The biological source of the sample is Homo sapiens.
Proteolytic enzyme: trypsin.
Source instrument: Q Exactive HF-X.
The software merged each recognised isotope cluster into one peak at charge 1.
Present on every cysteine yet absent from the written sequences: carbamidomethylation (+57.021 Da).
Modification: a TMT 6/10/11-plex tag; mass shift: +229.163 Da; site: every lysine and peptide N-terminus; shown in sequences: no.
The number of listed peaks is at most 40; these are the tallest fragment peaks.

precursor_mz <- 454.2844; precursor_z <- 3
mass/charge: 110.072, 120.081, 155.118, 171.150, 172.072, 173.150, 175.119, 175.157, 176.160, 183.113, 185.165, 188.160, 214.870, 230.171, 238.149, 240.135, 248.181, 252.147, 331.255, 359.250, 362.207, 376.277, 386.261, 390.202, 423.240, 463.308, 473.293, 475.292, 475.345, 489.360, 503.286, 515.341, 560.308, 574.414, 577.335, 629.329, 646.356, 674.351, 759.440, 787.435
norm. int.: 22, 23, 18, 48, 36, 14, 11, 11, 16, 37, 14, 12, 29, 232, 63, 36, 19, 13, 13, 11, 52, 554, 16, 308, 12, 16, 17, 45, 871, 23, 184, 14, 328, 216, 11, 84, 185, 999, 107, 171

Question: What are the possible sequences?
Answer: CLGNIVVK
Estimated probability: 99%
Close rivals: none

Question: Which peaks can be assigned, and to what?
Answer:
y1 +K: 376.277
y2 +V: 475.345
y3 +V: 574.414
b1 +C: 390.202
b2 +L: 503.286
b3 +G: 560.308
b4 +N: 674.351
b5 +I: 787.435
y1-17: 359.250
a1: 362.207
a2: 475.292
a4: 646.356
a5: 759.440
GN internal: 172.072
tag ion: 230.171

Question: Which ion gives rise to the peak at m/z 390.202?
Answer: You are looking at b1 at m/z 390.202, which corresponds to the first residue (C), charge 1+.